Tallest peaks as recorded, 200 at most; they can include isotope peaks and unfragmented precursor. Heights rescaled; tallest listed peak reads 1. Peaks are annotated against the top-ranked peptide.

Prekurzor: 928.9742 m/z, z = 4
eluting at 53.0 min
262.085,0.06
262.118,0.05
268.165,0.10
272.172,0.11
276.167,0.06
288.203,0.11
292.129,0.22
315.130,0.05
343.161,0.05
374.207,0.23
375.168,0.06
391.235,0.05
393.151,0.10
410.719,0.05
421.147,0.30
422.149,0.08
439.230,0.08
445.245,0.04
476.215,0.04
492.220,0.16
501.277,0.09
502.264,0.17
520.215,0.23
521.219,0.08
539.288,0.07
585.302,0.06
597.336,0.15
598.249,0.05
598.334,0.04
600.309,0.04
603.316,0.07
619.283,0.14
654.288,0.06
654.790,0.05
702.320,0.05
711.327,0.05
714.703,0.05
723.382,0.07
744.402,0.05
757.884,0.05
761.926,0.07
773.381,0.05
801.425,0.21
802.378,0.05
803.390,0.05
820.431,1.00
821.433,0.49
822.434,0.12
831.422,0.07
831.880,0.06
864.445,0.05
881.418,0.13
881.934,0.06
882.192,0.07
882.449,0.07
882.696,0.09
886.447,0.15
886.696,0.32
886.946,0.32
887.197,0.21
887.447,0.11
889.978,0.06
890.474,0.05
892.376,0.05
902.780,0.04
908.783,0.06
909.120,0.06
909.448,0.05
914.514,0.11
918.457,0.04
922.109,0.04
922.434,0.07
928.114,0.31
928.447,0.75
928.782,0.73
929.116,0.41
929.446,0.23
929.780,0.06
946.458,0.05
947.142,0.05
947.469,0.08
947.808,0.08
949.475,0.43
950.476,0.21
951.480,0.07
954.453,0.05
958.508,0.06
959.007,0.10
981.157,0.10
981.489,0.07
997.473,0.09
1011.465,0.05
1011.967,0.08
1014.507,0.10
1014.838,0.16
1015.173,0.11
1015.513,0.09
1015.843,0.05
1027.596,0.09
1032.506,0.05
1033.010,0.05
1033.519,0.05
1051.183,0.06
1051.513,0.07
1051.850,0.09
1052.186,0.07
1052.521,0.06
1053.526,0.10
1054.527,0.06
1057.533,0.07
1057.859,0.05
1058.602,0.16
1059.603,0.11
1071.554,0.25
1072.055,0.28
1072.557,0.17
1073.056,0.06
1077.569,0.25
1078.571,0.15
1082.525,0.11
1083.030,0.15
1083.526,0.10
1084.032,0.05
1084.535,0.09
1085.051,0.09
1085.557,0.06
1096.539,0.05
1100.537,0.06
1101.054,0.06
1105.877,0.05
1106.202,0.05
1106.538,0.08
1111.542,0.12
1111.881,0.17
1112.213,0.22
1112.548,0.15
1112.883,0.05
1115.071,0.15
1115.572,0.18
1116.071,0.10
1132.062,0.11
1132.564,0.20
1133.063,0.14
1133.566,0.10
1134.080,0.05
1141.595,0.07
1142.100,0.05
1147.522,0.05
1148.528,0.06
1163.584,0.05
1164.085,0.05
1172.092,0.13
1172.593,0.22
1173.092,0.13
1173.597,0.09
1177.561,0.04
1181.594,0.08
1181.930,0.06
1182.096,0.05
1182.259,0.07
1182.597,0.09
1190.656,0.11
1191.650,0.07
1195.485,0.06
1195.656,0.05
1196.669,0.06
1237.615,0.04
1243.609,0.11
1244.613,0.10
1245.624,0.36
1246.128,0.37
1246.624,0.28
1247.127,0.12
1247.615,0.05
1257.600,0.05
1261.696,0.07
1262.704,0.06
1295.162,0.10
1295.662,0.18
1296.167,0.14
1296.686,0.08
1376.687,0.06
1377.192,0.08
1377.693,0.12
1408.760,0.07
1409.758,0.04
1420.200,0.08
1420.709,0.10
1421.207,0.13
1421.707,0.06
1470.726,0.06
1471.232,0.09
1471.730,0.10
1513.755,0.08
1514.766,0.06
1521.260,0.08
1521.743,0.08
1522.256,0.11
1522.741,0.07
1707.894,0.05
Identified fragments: 820.43 -> y7+, 821.43 -> y7+ iso1, 949.48 -> y8+, 1246.13 -> y22++ iso1, 1245.62 -> y22++, 886.95 -> y31++++ iso2, 886.70 -> y31++++ iso1, 1072.06 -> y19++ iso1, 1246.62 -> y22++ iso2, 1077.57 -> y9+, 1071.55 -> y19++, 374.21 -> int PIY, 1112.21 -> y29+++ iso2, 1172.59 -> y21++ iso1, 950.48 -> y8+ iso1, 887.20 -> y31++++ iso3, 1115.57 -> y20++ iso1, 1295.66 -> y23++ iso1, 1111.88 -> y29+++ iso1, 1072.56 -> y19++ iso2, 502.26 -> int PIYQ, 1014.84 -> y27+++ iso1, 886.45 -> y31++++, 1115.07 -> y20++, 1078.57 -> y9+ iso1, 1112.55 -> y29+++ iso3, 1296.17 -> y23++ iso2, 1421.21 -> y25++ iso2, 1172.09 -> y21++, 1173.09 -> y21++ iso2, 822.43 -> y7+ iso2, 1377.69 -> y24++ iso2, 1247.13 -> y22++ iso3, 1111.54 -> y29+++, 1015.17 -> y27+++ iso2, 1190.66 -> y10+, 1295.16 -> y23++, 268.17 -> b3+, 1014.51 -> y27+++, 1420.71 -> y25++ iso1, 1471.73 -> y26++ iso2, 1116.07 -> y20++ iso2, 959.01 -> y17++ iso1, 1471.23 -> y26++ iso1, 1015.51 -> y27+++ iso3, 1182.60 -> y31+++ iso3, 1173.60 -> y21++ iso3, 1377.19 -> y24++ iso1, 947.81 -> y25+++ iso2, 947.47 -> y25+++ iso1, 1521.26 -> y27++, 1420.20 -> y25++, 439.23 -> y3+, 1181.59 -> y31+++, 1408.76 -> y12+, 539.29 -> y9++, 1261.70 -> y11+, 1191.65 -> y10+ iso1, 1182.26 -> y31+++ iso2, 951.48 -> y8+ iso2, 723.38 -> y6+, 603.32 -> int PIYQT, 958.51 -> y17++, 1421.71 -> y25++ iso3, 1181.93 -> y31+++ iso1, 1470.73 -> y26++, 1073.06 -> y19++ iso3, 276.17 -> y2+, 1376.69 -> y24++, 889.98 -> y16++, 1262.70 -> y11+ iso1, 714.70 -> y19+++, 1163.58 -> y21-NH3++, 1707.89 -> y15+, 1164.09 -> y21-NH3++ iso1, 947.14 -> y25+++, 410.72 -> y7++, 890.47 -> y16++ iso1, 1409.76 -> y12+ iso1
Proposed peptide: AVPIYQTTSYVFNSPEHAAN(+0.98)LFALKEPGNIYTR (90%)
Mods: deamidation on N20; Chemical formula: C171H254N42O51; Theoretical neutral mass: 3711.8573 Da; Mass error: +2.8 ppm; Explained intensity: 50%; Bonds covered: 24 of 32; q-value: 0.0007; Source protein: O-acetylhomoserine/O-acetylserine sulfhydrylase (Cthe_1842, A3DGI4); Position in protein: 27-59; Measured neutral mass: 3711.868 Da

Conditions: Conditions of this sample: organism: SEM1b microbial consortium (Ruminiclostridium thermocellum, Coprothermobacter proteolyticus, Methanothermobacter thermautotrophicus and others); material: cells from culture; medium: spruce cellulose medium; time: 23 h. Digestion protease: trypsin. The instrument was Q Exactive, and the fragmentation method was HCD.